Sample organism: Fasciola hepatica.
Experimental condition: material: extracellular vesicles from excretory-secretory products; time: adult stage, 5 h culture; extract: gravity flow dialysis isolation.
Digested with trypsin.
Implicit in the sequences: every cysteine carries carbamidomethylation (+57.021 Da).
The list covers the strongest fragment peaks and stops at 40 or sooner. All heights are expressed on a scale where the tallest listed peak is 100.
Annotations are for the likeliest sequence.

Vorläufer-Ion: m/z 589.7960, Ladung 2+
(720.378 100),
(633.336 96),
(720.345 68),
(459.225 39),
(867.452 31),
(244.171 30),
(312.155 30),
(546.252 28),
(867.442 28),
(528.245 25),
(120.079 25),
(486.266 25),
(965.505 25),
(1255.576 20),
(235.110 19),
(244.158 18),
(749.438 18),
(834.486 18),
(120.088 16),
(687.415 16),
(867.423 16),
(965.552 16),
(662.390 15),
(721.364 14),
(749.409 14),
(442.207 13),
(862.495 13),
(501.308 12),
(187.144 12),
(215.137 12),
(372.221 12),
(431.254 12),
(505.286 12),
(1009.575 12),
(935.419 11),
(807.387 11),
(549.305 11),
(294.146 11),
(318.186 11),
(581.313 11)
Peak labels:
immonium F 120.079
internal-FS 235.110
b3-H2O 294.146
b3 312.155
y3 372.221
b4 459.225
y4 486.266
b5-H2O 528.245
b5 546.252
y5 633.336
y6 720.378
y7 867.442
b8 935.419
Peptide matches:
- (pyro)-QSIFSFNQPK | 0.99
Modifications: cyclisation to pyroglutamate on the N-terminus
Intensity explained: 49%
Backbone bonds with an ion: 6 of 9
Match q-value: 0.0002
Protein: T-cell immunomodulatory protein (D915_001347, A0A4E0RM90)
Species: Fasciola hepatica